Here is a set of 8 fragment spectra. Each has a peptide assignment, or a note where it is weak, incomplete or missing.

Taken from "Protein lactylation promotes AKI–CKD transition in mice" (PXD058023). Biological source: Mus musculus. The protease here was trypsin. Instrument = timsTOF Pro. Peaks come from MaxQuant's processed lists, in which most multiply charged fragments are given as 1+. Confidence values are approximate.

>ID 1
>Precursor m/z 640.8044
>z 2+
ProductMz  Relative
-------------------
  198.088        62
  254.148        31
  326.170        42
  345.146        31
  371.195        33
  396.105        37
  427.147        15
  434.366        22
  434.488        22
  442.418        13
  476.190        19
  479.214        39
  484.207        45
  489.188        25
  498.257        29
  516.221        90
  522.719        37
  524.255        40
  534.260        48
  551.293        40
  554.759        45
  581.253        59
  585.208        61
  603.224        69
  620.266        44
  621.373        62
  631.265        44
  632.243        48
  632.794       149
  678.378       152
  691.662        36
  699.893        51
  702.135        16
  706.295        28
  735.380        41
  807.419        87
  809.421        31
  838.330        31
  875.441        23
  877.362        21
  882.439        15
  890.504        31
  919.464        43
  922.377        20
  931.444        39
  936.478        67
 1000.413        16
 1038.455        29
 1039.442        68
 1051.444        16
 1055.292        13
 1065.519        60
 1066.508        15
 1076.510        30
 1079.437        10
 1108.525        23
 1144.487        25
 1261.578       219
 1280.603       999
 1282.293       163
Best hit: NTEEEGPK[hydroxyisobutyryl]YK (0.65) / NTEEEGPKYK[hydroxyisobutyryl] (0.20)
The peaks do not settle the modification site.
Marked peaks under the best match:
198.088 → b2-H2O
345.146 → b3
524.255 → y8-H2O^2+
585.208 → b5-H2O
603.224 → b5
621.373 → y4
678.378 → y5
807.419 → y6
919.464 → y7-NH3
936.478 → y7
1065.519 → y8

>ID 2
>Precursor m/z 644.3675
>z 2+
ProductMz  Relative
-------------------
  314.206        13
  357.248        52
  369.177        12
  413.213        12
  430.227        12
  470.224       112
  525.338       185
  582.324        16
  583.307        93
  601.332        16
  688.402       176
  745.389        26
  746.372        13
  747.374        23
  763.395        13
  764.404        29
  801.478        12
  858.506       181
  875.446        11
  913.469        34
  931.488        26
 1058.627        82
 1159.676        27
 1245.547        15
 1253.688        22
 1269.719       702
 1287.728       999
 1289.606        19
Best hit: QTK[Lactyl]GLYPAPLK (0.90)
Marked peaks:
357.248 → y3
430.227 → b3
470.224 → b4-NH3
525.338 → y5
582.324 → b5-H2O
583.307 → b5-NH3
688.402 → y6
745.389 → b6-H2O
746.372 → b6-NH3
763.395 → b6
801.478 → y7
858.506 → y8
913.469 → b8-H2O
931.488 → b8
1058.627 → y9
1159.676 → y10
1287.728 → precursor

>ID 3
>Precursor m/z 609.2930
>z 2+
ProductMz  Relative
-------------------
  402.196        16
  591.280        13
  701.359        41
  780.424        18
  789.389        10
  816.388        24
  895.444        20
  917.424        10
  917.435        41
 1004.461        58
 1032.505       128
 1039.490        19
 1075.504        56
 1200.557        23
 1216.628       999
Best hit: AAASTDYYK[Lactyl]R (0.90)
Marked peaks:
402.196 → b5
701.359 → y4
816.388 → y5
917.435 → y6
1004.461 → y7
1075.504 → y8

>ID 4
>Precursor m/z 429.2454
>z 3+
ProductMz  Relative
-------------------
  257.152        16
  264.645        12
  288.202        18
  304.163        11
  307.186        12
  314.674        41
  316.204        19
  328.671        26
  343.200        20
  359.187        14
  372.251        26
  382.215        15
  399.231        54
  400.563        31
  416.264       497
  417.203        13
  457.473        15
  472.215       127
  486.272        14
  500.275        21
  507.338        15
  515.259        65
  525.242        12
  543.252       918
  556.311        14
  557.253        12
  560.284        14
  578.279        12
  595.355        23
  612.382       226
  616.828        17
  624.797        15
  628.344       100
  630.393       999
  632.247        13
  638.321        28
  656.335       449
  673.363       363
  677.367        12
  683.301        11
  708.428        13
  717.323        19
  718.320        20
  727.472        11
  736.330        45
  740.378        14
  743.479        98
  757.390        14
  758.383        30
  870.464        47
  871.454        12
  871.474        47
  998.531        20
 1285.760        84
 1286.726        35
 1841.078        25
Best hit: GREEAIK[hydroxyisobutyryl]QLR (0.90)
Marked peaks:
288.202 → y2
307.186 → y4-NH3^2+
328.671 → b6^2+
343.200 → int K[hydroxyisobutyryl]Q
399.231 → y3-NH3
416.264 → y3
472.215 → b4
515.259 → a5
525.242 → b5-H2O
543.252 → b5
556.311 → b9^2+
612.382 → y4-H2O
628.344 → a6
630.393 → y4
638.321 → b6-H2O
656.335 → b6
743.479 → y5
870.464 → b7
871.474 → b7 isotope
998.531 → b8

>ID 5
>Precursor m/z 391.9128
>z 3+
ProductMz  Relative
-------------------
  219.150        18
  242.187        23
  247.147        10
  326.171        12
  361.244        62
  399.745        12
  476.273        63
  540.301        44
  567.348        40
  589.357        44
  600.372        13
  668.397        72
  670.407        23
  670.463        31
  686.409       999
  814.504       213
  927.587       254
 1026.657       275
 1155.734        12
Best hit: FVIKPIDK[hydroxyisobutyryl]K (0.90)
Marked peaks:
219.150 → a2
242.187 → int IK
247.147 → b2
326.171 → int PID
361.244 → y2
476.273 → y3
540.301 → int PIDK[hydroxyisobutyryl]
589.357 → y4
668.397 → y5-H2O
686.409 → y5
814.504 → y6
927.587 → y7
1026.657 → y8

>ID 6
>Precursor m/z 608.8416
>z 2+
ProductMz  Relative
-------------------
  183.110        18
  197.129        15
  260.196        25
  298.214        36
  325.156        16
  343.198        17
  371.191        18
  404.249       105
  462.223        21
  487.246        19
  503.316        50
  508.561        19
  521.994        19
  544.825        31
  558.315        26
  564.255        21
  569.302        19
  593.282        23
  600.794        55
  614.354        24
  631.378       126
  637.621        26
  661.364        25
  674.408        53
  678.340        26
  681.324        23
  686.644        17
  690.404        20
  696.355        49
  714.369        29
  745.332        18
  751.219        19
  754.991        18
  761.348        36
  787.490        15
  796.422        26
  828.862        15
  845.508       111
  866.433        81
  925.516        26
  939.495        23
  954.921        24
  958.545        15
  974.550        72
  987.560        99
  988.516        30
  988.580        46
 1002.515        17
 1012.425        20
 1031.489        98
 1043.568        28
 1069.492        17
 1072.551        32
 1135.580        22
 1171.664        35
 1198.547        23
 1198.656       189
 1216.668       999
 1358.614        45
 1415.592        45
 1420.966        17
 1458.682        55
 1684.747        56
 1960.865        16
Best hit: ELEK[hydroxyisobutyryl]QVGSLK (0.90)
Marked peaks:
260.196 → y2
404.249 → y4
503.316 → y5
614.354 → y6-NH3
631.378 → y6
696.355 → b5-H2O
714.369 → b5
845.508 → y7
974.550 → y8

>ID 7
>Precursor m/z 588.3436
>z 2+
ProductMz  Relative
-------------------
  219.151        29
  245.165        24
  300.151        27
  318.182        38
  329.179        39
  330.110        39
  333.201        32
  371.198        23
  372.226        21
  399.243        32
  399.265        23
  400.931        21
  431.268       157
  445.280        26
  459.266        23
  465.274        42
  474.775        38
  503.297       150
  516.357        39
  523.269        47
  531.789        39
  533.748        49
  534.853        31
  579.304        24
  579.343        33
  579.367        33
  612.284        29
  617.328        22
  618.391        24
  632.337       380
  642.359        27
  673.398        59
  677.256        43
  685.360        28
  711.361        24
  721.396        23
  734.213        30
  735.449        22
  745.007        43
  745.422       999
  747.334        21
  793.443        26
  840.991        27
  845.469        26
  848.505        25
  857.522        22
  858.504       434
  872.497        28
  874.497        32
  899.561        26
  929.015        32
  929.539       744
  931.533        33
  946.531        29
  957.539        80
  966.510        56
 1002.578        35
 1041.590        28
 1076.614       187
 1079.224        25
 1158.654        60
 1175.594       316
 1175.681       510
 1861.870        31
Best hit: VFAILENK[hydroxyisobutyryl]R (0.90)
Marked peaks:
219.151 → a2
318.182 → b3
372.226 → y2-NH3
431.268 → b4
445.280 → int FAIL
465.274 → y7^2+
503.297 → y3
579.343 → precursor-H2O^2+
632.337 → y4
673.398 → b6
745.422 → y5
858.504 → y6
929.539 → y7
1076.614 → y8
1175.681 → precursor

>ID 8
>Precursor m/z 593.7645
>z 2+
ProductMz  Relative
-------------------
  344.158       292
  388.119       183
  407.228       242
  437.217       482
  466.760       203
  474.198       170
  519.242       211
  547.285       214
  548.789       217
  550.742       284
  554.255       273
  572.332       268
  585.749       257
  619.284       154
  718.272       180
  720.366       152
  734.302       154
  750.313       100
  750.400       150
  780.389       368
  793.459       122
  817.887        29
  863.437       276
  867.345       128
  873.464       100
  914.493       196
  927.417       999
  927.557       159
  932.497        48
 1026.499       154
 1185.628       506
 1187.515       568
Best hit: MQM[Oxidation]EK[hydroxyisobutyryl]DFR (0.35)
Marked peaks:
437.217 → y3
519.242 → y7-H2O^2+
750.313 → b5
780.389 → y5
927.417 → y6